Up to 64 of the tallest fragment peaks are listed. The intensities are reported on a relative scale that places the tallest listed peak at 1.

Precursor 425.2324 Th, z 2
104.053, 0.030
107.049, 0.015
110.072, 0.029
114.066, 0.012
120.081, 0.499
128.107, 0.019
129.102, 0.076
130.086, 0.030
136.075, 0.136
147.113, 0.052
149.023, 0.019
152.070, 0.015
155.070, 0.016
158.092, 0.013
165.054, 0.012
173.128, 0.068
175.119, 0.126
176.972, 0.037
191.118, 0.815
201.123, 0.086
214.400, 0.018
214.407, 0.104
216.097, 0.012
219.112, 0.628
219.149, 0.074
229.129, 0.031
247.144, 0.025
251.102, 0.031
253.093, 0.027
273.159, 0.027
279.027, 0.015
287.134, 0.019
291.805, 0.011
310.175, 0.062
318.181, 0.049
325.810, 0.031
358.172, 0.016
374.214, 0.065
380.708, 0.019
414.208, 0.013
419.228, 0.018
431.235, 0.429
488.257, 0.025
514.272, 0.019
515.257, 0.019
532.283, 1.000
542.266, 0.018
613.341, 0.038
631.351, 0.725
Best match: AFVTGGAAR
Conf.: confident
Modifications: none | Chemical formula: C37H60N12O11 | Monoisotopic mass: 848.4505 Da | Precursor mass error: -0.2 ppm | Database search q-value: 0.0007 | Source protein: Allophycocyanin alpha chain (apcA, Q01951) | Precursor neutral mass: 848.450 Da | Order not shown by the fragments: A1-F2, G6-A8
Labelled peaks: [(120.081, "imm. F"), (158.092, "y1-NH3"), (173.128, "VT-CO internal"), (175.119, "y1"), (191.118, "a2"), (201.123, "VT internal"), (216.097, "TGG internal"), (219.112, "b2"), (219.149, "FV-CO internal"), (229.129, "y2-NH3"), (247.144, "FV internal"), (287.134, "TGGA internal"), (318.181, "b3"), (374.214, "y4"), (380.708, "y8-H2O²⁺"), (414.208, "y5-NH3"), (419.228, "b4"), (431.235, "y5"), (514.272, "y6-H2O"), (515.257, "b6-H2O"), (532.283, "y6"), (613.341, "y7-H2O"), (631.351, "y7")]

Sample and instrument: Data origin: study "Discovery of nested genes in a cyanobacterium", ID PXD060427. The specimen is from Synechocystis sp. PCC 6803. Experimental condition: strain: PCC 6803 wild type; material: cells; genotype: wild type carrying rhamnose-inducible FLAG-tagged protein plasmid; medium: CD medium, high-density cultivation; time: 24 h after rhamnose induction; extract: anti-FLAG co-immunoprecipitation eluate. The peptides come from proteins digested with trypsin. Measured on Q Exactive HF. Fragment peaks have been charge-reduced to 1+ wherever their charge could be determined.